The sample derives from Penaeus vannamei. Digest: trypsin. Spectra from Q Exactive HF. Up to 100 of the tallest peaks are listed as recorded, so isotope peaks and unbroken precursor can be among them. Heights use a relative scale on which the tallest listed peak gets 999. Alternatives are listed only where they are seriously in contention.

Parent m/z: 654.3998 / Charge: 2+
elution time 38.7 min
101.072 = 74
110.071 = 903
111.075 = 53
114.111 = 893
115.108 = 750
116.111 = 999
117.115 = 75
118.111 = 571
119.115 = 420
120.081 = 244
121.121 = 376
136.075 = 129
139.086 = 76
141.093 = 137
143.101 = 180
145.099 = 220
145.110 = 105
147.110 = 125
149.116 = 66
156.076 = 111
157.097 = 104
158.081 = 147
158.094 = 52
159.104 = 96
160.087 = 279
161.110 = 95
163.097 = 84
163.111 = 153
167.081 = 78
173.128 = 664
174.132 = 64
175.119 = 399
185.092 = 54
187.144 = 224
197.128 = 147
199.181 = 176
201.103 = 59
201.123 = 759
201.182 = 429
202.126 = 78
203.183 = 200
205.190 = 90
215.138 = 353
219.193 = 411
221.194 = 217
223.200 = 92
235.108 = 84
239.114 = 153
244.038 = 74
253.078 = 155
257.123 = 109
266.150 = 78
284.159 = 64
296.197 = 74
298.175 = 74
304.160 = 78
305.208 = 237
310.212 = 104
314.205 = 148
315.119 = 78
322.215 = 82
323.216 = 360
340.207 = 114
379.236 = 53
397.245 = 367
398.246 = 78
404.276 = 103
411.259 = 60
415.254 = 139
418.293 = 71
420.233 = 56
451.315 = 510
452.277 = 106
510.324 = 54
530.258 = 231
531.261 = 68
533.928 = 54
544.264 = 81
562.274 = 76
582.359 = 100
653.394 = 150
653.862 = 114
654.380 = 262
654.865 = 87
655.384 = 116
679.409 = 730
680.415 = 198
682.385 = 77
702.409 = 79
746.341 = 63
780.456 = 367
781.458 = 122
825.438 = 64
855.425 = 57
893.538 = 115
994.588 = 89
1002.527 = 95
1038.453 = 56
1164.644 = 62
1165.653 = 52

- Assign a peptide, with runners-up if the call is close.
  TVLTITPMK[+304.2054] 0.99

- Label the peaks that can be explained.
  451.315 y1+; 582.359 y2+; 679.409 y3+; 780.456 y4+; 893.538 y5+; 994.588 y6+; 201.123 b2+; 314.205 b3+; 415.254 b4+; 296.197 b3-H2O+; 397.245 b4-H2O+; 510.324 b5-H2O+; 173.128 a2+; 114.111 tag reporter; 115.108 tag reporter; 116.111 tag reporter; 117.115 tag reporter; 118.111 tag reporter; 119.115 tag reporter; 121.121 tag reporter; 174.132 a2+ isotope; 202.126 b2+ isotope; 398.246 b4-H2O+ isotope; 680.415 y3+ isotope; 781.458 y4+ isotope

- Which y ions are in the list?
  y1, y2, y3, y4, y5 and y6.

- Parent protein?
  sphingomyelin phosphodiesterase (C7M84_025418, A0A423TY82), residues 321 to 329.